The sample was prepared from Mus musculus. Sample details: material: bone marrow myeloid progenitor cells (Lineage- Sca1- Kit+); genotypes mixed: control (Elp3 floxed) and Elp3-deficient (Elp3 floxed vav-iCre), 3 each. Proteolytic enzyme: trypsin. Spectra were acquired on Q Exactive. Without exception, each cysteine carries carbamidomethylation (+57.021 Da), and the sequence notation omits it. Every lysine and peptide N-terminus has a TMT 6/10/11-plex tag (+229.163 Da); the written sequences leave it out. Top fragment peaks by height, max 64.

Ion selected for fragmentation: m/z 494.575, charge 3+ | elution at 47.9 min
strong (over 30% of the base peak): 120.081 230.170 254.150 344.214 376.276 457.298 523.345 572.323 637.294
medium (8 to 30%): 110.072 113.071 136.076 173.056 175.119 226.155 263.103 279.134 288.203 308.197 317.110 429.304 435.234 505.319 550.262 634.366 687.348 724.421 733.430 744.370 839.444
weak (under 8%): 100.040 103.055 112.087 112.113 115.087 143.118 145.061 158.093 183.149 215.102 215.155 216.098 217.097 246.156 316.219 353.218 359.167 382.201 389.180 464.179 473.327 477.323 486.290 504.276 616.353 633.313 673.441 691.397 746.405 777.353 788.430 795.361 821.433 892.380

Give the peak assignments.
279.134 [y2]; 435.234 [y3]; 550.262 [y4]; 637.294 [y5]; 795.361 [y7]; 344.214 [b1]; 457.298 [b2]; 572.323 [b3]; 687.348 [b4]; 744.370 [b5]; 777.353 [y7-H2O]; 389.180 [y7-H2O++]; 892.380 [y8-H2O]; 316.219 [a1]; 429.304 [a2]; 359.167 [int SDR]; 112.087 [immonium R-NH3]; 136.076 [immonium Y]; 230.170 [intact tag]

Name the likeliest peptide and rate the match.
NIDDGTSDRPY (0.99)

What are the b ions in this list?
b1, b2, b3, b4 and b5.

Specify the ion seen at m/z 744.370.
Peak m/z 744.370 -> b5: the first 5 residues (NIDDG), charge 1+.